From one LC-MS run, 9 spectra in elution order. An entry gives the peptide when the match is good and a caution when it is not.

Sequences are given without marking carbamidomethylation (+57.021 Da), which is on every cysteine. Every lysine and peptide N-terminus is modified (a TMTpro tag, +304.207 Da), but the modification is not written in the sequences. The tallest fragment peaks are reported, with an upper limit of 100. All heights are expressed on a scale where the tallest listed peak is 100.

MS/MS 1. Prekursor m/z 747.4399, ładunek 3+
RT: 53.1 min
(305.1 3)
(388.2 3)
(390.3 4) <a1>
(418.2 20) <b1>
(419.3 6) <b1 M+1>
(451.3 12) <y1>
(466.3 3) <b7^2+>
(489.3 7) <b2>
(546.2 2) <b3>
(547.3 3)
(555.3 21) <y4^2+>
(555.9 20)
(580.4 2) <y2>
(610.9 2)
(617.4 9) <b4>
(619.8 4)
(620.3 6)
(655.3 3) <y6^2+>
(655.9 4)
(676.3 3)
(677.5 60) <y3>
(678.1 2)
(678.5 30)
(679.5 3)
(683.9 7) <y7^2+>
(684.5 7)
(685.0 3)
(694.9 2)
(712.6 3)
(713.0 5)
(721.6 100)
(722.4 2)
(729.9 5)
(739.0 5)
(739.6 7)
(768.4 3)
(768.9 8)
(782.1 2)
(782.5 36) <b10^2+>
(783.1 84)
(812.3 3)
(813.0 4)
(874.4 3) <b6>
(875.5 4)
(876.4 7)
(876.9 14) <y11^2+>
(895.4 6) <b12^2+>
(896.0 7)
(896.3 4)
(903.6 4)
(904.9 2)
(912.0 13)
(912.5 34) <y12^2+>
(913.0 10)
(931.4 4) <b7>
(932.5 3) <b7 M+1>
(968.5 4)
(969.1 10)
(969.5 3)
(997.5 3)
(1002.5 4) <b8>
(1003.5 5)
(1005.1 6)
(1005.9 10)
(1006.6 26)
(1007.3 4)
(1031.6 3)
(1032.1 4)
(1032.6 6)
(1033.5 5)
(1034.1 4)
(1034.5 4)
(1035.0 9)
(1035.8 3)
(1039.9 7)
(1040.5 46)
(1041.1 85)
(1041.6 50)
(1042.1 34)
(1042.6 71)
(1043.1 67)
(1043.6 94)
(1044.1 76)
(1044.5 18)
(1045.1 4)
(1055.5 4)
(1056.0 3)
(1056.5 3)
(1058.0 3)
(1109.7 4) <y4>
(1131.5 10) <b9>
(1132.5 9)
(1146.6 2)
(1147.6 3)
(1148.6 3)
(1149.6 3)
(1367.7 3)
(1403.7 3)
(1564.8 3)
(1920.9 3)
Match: IAGAEQGAEKPEK (prob. 0.90)
Bond coverage: 11 of 12
Species: Streptomyces formicae
Measured neutral mass: 2239.298 Da

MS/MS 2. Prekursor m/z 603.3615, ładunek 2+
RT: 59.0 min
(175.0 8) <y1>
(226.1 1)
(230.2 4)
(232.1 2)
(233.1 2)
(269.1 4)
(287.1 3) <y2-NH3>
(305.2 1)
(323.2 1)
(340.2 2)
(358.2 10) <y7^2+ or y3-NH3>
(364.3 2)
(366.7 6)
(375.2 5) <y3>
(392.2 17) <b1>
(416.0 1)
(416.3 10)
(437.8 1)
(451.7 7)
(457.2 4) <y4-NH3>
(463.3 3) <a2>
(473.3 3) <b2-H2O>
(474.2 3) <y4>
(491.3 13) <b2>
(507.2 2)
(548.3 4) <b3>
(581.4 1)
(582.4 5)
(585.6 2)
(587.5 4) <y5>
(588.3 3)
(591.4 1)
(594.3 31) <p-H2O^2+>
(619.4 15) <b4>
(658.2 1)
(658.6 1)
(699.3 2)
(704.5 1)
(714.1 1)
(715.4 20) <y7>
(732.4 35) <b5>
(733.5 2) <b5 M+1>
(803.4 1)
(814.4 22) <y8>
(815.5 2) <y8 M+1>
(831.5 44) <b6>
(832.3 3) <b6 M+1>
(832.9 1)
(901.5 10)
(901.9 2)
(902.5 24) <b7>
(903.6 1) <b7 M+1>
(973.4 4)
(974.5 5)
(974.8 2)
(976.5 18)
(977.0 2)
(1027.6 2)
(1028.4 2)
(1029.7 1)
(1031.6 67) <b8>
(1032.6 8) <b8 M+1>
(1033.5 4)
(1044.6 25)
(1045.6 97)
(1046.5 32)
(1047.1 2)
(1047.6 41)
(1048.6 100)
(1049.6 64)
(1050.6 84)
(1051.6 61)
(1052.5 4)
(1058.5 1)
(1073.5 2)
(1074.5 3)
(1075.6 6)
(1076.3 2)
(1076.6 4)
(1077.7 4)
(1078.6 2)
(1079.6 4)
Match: SVGALVAER (prob. 0.99)
Bond coverage: 8 of 8
Species: Streptomyces formicae
Measured neutral mass: 1204.708 Da

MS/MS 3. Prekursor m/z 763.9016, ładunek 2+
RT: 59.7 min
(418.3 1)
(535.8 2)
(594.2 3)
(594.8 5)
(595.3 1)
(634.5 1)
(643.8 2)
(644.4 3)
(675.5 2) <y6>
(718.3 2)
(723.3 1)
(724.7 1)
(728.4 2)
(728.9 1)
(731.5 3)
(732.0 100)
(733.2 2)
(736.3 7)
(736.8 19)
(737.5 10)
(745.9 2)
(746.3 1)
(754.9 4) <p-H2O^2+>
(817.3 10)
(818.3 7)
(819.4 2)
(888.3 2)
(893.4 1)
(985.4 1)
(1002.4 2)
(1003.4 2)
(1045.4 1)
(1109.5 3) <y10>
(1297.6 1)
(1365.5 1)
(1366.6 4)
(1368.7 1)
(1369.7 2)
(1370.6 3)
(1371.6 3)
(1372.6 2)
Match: LSEAM(+15.99)GCVALR (prob. 0.90)
Bond coverage: 2 of 10
Measured neutral mass: 1525.789 Da

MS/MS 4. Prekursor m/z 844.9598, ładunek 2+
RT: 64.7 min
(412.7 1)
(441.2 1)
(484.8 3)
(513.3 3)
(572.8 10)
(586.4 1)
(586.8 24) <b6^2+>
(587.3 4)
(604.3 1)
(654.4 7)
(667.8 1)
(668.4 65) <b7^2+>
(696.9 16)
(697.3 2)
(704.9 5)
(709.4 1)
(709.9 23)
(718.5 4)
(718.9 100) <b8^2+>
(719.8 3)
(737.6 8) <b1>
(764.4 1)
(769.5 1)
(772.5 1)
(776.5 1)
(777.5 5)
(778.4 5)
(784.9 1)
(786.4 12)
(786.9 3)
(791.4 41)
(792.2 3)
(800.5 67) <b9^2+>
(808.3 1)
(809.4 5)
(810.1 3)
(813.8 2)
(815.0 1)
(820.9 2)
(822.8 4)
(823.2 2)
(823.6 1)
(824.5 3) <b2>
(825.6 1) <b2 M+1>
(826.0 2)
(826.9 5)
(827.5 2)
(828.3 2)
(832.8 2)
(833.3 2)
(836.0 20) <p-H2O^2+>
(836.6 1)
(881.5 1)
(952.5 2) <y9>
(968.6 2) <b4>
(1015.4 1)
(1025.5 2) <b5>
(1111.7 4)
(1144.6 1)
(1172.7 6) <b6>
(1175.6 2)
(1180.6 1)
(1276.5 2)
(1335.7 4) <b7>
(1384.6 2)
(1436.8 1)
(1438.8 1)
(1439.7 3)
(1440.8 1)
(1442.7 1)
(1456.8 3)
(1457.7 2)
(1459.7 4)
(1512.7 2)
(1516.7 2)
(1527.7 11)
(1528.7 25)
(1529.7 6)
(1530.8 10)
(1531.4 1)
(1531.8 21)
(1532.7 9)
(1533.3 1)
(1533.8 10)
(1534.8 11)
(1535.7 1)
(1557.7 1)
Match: KSGSGFYTYA (prob. 0.99)
Bond coverage: 8 of 9
Species: Streptomyces formicae
Measured neutral mass: 1687.905 Da

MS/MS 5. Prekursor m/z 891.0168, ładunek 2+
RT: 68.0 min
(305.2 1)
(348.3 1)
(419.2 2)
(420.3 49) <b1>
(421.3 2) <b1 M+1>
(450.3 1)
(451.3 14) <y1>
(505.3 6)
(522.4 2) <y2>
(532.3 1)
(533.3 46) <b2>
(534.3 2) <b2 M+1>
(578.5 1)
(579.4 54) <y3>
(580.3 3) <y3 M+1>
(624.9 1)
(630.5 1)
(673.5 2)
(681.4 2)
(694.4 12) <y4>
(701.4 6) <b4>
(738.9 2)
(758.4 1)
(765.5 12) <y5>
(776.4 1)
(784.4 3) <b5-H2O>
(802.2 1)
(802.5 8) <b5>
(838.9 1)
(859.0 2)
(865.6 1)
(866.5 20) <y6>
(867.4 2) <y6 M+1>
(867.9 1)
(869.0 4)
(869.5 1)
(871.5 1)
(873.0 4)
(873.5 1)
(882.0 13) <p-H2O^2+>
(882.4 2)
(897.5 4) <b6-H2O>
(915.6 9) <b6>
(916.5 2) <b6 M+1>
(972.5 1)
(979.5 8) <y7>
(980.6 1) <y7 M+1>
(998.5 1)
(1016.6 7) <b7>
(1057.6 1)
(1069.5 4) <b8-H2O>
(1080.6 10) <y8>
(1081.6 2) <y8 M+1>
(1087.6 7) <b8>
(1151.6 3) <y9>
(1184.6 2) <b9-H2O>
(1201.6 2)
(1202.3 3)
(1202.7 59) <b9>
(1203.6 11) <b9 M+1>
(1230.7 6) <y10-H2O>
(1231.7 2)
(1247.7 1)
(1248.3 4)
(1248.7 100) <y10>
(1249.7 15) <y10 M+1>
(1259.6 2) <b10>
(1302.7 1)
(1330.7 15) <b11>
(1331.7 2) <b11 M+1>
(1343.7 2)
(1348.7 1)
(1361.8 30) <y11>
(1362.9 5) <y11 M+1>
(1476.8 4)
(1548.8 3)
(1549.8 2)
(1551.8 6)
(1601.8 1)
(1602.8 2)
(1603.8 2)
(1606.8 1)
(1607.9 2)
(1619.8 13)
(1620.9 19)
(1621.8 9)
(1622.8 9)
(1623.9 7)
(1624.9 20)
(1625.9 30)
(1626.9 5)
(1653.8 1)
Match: DIPATLTADGAK (prob. 0.99)
Bond coverage: 11 of 11
Species: Streptomyces formicae
Measured neutral mass: 1780.019 Da

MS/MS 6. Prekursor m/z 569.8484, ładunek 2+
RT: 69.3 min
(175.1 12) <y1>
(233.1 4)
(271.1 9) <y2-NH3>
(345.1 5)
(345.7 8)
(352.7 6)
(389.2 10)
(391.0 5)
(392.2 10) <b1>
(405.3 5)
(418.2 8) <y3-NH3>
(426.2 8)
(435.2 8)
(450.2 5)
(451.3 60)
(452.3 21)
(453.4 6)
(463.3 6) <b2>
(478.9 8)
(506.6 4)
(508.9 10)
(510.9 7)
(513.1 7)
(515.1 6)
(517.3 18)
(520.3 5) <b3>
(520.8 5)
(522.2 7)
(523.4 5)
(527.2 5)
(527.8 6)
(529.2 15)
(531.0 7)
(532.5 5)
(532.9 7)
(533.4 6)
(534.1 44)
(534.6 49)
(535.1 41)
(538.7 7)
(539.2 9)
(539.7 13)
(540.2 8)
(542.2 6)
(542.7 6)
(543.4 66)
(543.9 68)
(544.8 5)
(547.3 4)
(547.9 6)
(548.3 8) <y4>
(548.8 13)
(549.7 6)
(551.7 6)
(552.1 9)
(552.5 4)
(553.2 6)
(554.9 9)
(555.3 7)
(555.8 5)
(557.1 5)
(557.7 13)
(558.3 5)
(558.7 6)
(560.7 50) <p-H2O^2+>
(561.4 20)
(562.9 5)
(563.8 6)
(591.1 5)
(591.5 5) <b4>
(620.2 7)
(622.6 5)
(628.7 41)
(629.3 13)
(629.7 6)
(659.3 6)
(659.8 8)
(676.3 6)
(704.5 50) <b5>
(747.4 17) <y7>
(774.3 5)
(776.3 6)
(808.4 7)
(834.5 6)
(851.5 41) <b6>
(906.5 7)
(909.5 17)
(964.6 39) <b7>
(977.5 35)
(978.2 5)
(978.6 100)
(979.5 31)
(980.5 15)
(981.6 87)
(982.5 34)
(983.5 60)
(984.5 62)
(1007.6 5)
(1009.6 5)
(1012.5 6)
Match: SAGALFIR (prob. 0.90)
Bond coverage: 7 of 7
Measured neutral mass: 1137.682 Da

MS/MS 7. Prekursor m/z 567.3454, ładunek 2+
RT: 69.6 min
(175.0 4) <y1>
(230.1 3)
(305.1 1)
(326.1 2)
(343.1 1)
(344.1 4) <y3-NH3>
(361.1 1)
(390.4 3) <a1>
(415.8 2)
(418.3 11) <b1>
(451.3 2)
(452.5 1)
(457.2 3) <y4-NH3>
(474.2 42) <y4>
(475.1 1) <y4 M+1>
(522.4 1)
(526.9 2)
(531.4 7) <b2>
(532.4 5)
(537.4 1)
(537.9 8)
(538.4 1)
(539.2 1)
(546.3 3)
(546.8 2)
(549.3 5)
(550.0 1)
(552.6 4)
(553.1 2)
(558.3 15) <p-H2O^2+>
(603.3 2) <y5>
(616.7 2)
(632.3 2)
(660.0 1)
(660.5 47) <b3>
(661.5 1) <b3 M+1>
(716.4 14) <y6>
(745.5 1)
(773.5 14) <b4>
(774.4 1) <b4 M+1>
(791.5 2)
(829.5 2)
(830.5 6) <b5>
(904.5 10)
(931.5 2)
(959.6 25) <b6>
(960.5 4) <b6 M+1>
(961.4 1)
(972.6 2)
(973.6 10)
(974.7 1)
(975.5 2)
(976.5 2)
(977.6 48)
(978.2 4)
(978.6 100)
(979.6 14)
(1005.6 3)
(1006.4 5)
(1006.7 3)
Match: LIEIGER (prob. 0.30); or LLEIGER (prob. 0.30); or LLELGER (prob. 0.30)
The sequence fits with Ile and with Leu.
Measured neutral mass: 1132.676 Da

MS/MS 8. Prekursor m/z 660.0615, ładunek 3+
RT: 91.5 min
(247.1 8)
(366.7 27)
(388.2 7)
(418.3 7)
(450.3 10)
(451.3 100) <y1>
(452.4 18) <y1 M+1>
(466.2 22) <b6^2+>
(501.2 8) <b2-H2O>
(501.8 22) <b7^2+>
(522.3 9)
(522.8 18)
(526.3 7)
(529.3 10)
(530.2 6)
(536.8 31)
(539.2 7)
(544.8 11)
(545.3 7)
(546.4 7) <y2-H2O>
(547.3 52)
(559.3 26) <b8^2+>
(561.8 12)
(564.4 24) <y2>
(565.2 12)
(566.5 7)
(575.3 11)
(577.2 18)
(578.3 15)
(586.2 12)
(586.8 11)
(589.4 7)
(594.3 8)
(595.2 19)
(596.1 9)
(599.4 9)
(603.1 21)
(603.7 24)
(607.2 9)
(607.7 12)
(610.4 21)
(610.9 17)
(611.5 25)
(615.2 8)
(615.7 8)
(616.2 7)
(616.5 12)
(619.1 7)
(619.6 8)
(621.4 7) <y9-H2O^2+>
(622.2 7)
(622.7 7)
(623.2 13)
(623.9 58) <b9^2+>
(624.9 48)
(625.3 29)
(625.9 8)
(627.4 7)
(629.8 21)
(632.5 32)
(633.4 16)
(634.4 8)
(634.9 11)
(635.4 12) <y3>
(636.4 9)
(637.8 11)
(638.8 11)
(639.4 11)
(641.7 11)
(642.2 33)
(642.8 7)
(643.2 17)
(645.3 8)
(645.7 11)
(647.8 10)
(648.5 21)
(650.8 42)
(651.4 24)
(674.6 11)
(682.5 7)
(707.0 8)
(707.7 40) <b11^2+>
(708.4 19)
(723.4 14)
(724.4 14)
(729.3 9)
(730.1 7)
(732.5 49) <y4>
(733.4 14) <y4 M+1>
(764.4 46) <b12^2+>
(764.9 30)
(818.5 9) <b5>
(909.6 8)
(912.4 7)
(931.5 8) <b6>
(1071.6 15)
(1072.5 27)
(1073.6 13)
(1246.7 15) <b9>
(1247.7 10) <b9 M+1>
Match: TLAEVLADEPALK (prob. 0.90)
Bond coverage: 8 of 12
Species: Streptomyces formicae
Measured neutral mass: 1977.163 Da

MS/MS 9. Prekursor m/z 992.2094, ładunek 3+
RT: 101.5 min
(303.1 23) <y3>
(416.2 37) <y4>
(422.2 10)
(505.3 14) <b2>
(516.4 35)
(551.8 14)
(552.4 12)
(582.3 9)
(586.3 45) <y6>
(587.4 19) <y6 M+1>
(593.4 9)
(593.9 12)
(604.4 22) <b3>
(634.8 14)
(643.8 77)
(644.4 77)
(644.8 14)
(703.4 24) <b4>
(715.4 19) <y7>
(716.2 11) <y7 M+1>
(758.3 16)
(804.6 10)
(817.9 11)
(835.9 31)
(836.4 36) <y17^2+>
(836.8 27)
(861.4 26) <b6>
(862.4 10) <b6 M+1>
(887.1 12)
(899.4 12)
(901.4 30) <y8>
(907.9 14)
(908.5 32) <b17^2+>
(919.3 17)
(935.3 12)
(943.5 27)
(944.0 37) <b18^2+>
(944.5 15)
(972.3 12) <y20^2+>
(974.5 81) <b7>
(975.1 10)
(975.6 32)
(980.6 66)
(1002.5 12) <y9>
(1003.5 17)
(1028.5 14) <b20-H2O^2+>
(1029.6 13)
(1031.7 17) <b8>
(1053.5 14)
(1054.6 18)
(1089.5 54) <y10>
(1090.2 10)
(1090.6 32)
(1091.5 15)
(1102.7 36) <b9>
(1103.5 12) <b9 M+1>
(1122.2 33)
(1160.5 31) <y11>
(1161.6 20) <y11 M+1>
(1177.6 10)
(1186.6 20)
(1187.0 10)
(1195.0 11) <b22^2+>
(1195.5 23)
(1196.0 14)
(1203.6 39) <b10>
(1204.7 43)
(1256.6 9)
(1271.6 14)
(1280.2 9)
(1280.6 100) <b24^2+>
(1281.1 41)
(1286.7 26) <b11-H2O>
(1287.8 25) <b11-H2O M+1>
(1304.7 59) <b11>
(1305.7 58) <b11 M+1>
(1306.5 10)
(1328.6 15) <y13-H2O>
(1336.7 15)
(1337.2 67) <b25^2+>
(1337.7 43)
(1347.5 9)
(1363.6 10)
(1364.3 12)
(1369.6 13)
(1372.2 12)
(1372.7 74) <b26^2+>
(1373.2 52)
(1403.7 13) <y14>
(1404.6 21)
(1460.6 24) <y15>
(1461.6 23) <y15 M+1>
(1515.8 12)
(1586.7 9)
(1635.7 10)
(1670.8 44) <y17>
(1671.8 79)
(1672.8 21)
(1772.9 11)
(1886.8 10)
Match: TVVVTGIGATTPLGGDAASTWEGLLAGR (prob. 0.99)
Bond coverage: 20 of 27
Species: Streptomyces formicae
Measured neutral mass: 2973.606 Da

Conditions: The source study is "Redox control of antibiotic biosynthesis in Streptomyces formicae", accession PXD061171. The origin of the sample is Streptomyces formicae. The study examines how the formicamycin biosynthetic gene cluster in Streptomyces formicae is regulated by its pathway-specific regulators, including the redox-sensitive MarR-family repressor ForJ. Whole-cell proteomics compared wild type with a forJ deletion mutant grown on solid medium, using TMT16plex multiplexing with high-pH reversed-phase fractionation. Recorded for this sample: material: whole-cell biomass; medium: SFM agar; time: 5 days growth. The proteins had been digested by trypsin. Spectra were acquired by CID fragmentation; the instrument was Orbitrap Eclipse. Fragments were measured at unit resolution, so match them within 0.5 m/z.